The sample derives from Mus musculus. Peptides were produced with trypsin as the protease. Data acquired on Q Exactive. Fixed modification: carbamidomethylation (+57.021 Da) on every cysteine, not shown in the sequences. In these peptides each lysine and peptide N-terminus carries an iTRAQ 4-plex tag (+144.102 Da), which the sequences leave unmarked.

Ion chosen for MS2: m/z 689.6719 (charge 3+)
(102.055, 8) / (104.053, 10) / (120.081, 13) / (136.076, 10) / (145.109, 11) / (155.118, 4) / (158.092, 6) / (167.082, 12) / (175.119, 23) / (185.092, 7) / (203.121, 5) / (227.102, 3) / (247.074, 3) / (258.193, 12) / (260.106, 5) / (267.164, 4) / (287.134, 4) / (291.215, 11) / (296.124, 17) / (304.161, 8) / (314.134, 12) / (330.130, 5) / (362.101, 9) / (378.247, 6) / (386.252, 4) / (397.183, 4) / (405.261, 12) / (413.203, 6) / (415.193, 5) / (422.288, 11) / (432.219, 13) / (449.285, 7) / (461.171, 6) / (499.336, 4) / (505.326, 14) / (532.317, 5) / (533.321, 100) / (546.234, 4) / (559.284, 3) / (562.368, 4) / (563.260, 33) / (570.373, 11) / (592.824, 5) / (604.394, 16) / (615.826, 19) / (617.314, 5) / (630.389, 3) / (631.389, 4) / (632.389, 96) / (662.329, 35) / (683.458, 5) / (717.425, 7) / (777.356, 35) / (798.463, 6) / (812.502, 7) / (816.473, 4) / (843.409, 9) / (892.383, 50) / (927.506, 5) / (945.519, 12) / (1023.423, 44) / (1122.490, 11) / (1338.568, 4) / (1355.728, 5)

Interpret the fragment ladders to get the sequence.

Precursor (3+) at m/z 689.6719: neutral mass 2065.994 Da.

y ions, from the C-terminus, starting at water plus a proton (19.018):
y1 175.119: +156.101 = R
y2 304.161: +129.042 = E
y3 432.219: +128.058 = Q
y4 563.260: +131.041 = M
y5 662.329: +99.069 = V
y6 777.356: +115.027 = D
y7 892.383: +115.027 = D
y8 1023.423: +131.040 = M
y9 1122.490: +99.067 = V
y11 1338.568: +216.078 = a gap that fits D + T, or E + S (order open)
Delta mass, final y ion to intact peptide (MH+): 728.43 = an unresolved gap

The b ions, taken from the N-terminus, build up from a proton (1.007):
b1 258.193: +257.186 = L/I with the terminal +144.10
b2 405.261: +147.068 = F
b3 533.321: +128.060 = Q
b4 632.389: +99.068 = V
b6 816.473: +184.084 = a gap that fits P + S (order open)
b7 945.519: +129.046 = E

Given the precursor mass, the b ion at 632.389 and the y ion at 1338.568 break bonds that are 97.05 apart: P
Given the precursor mass, the b ion at 816.473 and the y ion at 1338.568 break bonds that are 87.03 apart: S

Peptide matched to the spectrum: IFQVPSEVMDDVMQER, computed mass 2065.993 Da. The steps do not tell L from I, so the letters chosen there are not shown by the ladders.

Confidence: 99%
Interpreted peaks:
102.055  imm E
104.053  imm M
120.081  imm F
145.109  tag ion
158.092  y1-17
167.082  internal PS-18
175.119  y1
185.092  internal PS
247.074  internal MD
258.193  b1
260.106  internal MQ
287.134  y2-17
296.124  internal PSE-18
304.161  y2
314.134  internal PSE
330.130  internal DDV
362.101  internal MDD
405.261  b2
413.203  internal VPSE
415.193  y3-17
432.219  y3
461.171  internal VMDD
505.326  a3
533.321  b3
546.234  y4-17
563.260  y4
604.394  a4
632.389  b4
662.329  y5
777.356  y6
798.463  b6-18
816.473  b6
892.383  y7
927.506  b7-18
945.519  b7
1023.423  y8
1122.490  y9
1338.568  y11